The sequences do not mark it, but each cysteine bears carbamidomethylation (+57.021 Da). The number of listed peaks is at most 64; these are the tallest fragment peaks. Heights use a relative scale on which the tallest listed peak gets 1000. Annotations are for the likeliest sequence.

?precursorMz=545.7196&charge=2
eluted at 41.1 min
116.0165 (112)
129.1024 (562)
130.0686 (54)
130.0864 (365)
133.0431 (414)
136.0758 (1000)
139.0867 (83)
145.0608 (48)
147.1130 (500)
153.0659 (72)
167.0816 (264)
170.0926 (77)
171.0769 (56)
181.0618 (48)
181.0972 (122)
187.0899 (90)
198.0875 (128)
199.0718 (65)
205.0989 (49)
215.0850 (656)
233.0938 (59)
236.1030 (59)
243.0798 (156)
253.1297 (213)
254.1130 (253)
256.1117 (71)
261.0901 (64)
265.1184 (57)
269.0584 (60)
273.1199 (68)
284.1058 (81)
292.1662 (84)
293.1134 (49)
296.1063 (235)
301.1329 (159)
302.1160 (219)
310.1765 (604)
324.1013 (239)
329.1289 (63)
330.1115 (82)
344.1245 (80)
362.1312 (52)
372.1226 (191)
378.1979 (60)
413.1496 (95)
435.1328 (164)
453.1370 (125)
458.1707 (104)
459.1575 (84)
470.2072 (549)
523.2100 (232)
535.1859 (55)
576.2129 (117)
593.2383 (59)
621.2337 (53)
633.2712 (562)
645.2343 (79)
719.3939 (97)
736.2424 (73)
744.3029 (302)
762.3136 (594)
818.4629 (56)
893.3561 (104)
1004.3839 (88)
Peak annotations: 147.1130 (y1 +K) | 310.1765 (y2 +Y) | 470.2072 (y3 +C) | 633.2712 (y4 +Y) | 762.3136 (y5 +E) | 893.3561 (y6 +M) | 198.0875 (b2 +NT(-18.01)) | 329.1289 (b3 +M) | 458.1707 (b4 +E) | 621.2337 (b5 +Y) | 129.1024 (y1-H2O) | 130.0864 (y1-NH3) | 292.1662 (y2-H2O) | 744.3029 (y5-H2O) | 181.0618 (b2-NH3) | 170.0926 (a2) | 301.1329 (a3) | 593.2383 (a5) | 187.0899 (int(T(-18.01)M-CO)) | 215.0850 (int(T(-18.01)M)) | 233.0938 (int(ME-CO)) | 243.0798 (int(ME-H2O)) | 261.0901 (int(ME)) | 265.1184 (int(EY-CO)) | 293.1134 (int(EY)) | 296.1063 (int(YC-CO)) | 324.1013 (int(YC)) | 133.0431 (Imm-C(cam)) | 136.0758 (Imm-Y)
ID: NT(-18.01)MEYCYK
Match confidence: 85%
Next best: another sequence or form (15%)
Modifications: dehydration on T2; Chemical formula: C47H67N11O15S2; Monoisotopic mass: 1089.4260 Da; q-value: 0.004; Order not shown by the fragments: N1-T2

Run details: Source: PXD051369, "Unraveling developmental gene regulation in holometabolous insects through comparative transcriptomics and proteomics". Species of origin: Bombyx mori. The sample: material: whole animal; time: egg, freshly laid (white); stage: egg. Proteins were digested with trypsin. Precursors were fragmented using HCD; instrument: Orbitrap Exploris 480.